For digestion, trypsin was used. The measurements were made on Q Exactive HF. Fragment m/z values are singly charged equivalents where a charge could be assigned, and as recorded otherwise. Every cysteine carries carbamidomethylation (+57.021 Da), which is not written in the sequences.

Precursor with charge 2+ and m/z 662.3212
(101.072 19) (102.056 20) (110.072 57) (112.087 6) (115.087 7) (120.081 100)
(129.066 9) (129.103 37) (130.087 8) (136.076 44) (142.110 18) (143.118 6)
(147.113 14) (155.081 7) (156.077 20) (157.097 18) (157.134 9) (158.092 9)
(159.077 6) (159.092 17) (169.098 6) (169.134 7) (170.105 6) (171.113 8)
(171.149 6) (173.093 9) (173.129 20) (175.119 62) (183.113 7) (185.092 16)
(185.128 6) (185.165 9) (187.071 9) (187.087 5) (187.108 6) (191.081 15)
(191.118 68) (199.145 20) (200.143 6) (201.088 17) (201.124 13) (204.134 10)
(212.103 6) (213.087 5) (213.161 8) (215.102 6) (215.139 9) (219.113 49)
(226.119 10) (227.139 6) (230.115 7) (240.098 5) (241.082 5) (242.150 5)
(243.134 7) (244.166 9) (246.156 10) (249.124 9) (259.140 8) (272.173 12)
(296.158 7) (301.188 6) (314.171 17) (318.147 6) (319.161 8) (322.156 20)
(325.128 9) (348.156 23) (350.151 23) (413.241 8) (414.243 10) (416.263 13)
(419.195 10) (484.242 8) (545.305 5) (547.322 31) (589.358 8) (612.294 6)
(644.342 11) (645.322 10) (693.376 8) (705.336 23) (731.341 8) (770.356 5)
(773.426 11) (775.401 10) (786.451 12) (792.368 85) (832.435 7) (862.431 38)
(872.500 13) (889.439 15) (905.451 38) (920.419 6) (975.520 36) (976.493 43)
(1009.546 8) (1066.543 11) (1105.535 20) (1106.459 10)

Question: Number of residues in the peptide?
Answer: Number of residues: 12.

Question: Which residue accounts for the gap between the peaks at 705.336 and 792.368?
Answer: The peaks are 87.032 apart, matching serine (S) with residue mass 87.032.

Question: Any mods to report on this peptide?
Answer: No, there is none to report.

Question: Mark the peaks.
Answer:
mz,ion
102.06,immonium E
112.09,immonium R-NH3
120.08,immonium F
158.09,y1-NH3
175.12,y1
191.12,a2
219.11,b2
242.15,int. GLA
246.16,y2
314.17,int. EAL
348.16,b3
416.26,y4
419.20,b4
545.31,y5
705.34,y6
792.37,y7
905.45,y8
976.49,y9
1105.54,y10

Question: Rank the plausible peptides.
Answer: AFEALSCEGLAR
Confidence in the match: 99%